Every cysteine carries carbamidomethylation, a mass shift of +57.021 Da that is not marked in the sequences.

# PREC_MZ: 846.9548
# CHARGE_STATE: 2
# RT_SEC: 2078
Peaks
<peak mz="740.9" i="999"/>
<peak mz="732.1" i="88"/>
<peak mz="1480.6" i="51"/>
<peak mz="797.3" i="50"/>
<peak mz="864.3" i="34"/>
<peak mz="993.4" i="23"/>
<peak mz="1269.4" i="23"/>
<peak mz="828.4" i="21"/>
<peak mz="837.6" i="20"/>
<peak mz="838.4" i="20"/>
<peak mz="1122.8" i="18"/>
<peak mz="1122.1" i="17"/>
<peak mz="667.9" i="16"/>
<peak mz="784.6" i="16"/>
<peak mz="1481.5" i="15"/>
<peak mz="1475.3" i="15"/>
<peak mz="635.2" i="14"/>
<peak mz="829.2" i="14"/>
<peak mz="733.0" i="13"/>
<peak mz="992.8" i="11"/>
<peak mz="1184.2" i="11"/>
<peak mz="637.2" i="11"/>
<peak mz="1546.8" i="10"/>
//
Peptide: VLPNFEENLQKYAK
Confidence: 99%
Next best: nothing close
Modified residues: none
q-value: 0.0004
Protein: PepS aminopeptidase (C8U37_11095, A0A2T5IK37)
Organism: Trichococcus patagoniensis
Neutral mass: 1691.895 Da
Order taken from the database: P3-N4, F5-E6, N8-L9, Q10-K14
Ion assignments: {"740.9": "y12²⁺", "1480.6": "y12", "797.3": "y13²⁺", "864.3": "y7", "993.4": "y8", "1269.4": "y10", "837.6": "precursor-H2O²⁺", "1481.5": "y12 isotope", "637.2": "y5"}

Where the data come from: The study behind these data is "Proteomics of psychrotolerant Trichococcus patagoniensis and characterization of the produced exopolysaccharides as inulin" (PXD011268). The sample was sourced from Trichococcus patagoniensis. Sample conditions: strain: DSM 18806T; material: cells; treatment: growth at 30 °C; extract: French press lysate, in-gel tryptic digest; fraction: gel slice b. The protease here was trypsin. Instrument: LTQ Orbitrap; fragmentation: CID. Low-resolution MS/MS; allow 0.5 m/z on fragment masses.